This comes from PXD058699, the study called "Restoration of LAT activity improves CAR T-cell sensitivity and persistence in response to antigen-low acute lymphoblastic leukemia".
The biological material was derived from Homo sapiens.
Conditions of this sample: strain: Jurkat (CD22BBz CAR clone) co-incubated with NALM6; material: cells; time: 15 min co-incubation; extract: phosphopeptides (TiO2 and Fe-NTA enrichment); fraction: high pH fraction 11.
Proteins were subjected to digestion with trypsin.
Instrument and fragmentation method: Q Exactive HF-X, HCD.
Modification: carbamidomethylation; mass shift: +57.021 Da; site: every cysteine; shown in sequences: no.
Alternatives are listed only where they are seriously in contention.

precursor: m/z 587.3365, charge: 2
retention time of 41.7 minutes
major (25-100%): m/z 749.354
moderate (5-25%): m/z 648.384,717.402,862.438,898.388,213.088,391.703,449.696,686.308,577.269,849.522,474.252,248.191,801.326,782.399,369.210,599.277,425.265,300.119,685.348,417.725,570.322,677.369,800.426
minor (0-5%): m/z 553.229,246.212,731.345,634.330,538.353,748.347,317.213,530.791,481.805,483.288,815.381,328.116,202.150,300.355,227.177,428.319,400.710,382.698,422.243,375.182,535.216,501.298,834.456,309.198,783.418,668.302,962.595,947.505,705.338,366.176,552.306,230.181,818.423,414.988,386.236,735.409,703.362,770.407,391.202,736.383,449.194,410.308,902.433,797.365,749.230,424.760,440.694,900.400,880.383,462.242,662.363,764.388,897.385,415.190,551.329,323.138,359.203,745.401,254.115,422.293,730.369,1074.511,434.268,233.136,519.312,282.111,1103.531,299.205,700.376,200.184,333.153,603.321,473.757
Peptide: ILK[+4.0251]S[+79.9663]PEIQR[+6.0201] (99%)
Modified residues: a SILAC label on K3, phosphorylation on S4 and a heavy SILAC label on R9 | Precursor error: +1.8 ppm | Explained intensity: 21% | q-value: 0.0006 | Protein: Large ribosomal subunit protein uL4 (RPL4, P36578) | Species: Homo sapiens
Marked peaks: b2+ (227.177), y2+ (309.198), y6-H3PO4++ (359.203), y7-H3PO4++ (425.265), b4-H3PO4+ (428.319), y7++ (474.252), y8-H3PO4++ (481.805), y8++ (530.791), precursor-H3PO4++ (538.353), y4+ (551.329), y5+ (648.384), y6-H3PO4+ (717.402), y6-H2O+ (797.365), y6+ (815.381), y7-H3PO4+ (849.522), y7+ (947.505), y8-H3PO4+ (962.595)